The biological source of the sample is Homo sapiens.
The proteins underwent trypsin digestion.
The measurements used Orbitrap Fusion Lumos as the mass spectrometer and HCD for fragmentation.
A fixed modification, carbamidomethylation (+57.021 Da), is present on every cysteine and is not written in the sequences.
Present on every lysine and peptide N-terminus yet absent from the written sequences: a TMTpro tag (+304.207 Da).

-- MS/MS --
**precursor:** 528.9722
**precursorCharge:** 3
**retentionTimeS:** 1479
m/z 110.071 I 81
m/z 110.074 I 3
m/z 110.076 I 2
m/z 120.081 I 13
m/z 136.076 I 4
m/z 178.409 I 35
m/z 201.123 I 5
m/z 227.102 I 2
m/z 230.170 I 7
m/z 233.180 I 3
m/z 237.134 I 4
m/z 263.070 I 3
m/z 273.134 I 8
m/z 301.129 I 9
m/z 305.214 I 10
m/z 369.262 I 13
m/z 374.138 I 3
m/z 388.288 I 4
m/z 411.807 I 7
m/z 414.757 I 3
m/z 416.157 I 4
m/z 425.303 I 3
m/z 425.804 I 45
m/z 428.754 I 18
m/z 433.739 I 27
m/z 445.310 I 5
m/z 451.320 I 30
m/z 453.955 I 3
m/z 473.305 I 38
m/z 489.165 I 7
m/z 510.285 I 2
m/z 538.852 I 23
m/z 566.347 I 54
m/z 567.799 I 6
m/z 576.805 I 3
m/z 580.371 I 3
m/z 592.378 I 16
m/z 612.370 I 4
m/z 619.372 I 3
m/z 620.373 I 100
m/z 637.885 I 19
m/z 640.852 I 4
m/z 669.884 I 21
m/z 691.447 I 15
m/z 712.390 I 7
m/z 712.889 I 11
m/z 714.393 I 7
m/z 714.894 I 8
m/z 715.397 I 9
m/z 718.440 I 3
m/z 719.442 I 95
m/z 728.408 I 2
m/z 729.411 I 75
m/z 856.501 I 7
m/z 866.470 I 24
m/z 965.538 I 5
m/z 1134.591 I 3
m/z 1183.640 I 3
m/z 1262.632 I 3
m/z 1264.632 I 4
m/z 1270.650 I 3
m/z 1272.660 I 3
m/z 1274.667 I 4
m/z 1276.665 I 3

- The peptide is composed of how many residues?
  It contains 8 residues.

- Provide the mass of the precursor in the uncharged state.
  It is 1583.895 Da, since (m/z − 1.00728) × 3 gives that value.

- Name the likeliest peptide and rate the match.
  PAFVHYDK
Reliability: almost certain, 99%
Not ruled out: none

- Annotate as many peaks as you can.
  Imm-H (110.071), Imm-F (120.081), Imm-Y (136.076), int. VH (237.134), int. HY-CO (273.134), int. HY (301.129), whole tag (305.214), int. HYD (416.157), b5 2+ (428.754), y4 2+ (433.739), a2 (445.310), y1 (451.320), b2 (473.305), b6 2+ (510.285), y2 (566.347), b7 2+ (567.799), a3 (592.378), b3 (620.373), a4 (691.447), y3-NH3 (712.390), b4 (719.442), y3 (729.411), b5 (856.501), y4 (866.470), y5 (965.538), b7 (1134.591), y7 (1183.640)